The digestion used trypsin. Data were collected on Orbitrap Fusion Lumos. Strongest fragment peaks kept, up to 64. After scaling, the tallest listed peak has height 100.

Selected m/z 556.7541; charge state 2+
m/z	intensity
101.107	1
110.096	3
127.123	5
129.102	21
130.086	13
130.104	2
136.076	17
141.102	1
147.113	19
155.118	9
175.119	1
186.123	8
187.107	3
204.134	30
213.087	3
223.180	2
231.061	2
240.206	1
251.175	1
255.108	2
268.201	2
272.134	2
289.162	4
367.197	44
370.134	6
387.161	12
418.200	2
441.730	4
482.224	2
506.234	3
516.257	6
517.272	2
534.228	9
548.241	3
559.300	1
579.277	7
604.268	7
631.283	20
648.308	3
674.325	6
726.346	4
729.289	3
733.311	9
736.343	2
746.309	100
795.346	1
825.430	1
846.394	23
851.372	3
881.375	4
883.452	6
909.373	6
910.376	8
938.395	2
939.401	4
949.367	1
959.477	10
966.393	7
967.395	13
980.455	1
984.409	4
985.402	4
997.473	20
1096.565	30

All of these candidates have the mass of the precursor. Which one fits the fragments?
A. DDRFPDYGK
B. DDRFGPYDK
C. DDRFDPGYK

Answer: A, DDRFPDYGK. Match counts for b and y ions: 15 for A, 10 for B and 11 for C.

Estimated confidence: 99%
What each peak is:
147.113: y1
204.134: y2
367.197: y3
482.224: y4
579.277: y5
726.346: y6
441.730: y7^2
997.473: y8
231.061: b2
387.161: b3
534.228: b4
631.283: b5
746.309: b6
909.373: b7
966.393: b8
129.102: y1-18
130.086: y1-17
186.123: y2-18
187.107: y2-17
980.455: y8-17
370.134: b3-17
729.289: b6-17
949.367: b8-17
506.234: a4
881.375: a7
938.395: a8
548.241: precursor-17^2
213.087: internal PD
272.134: internal DR
516.257: internal DRFP
101.107: imm(K)
136.076: imm(Y)
130.104: y1-18 iso1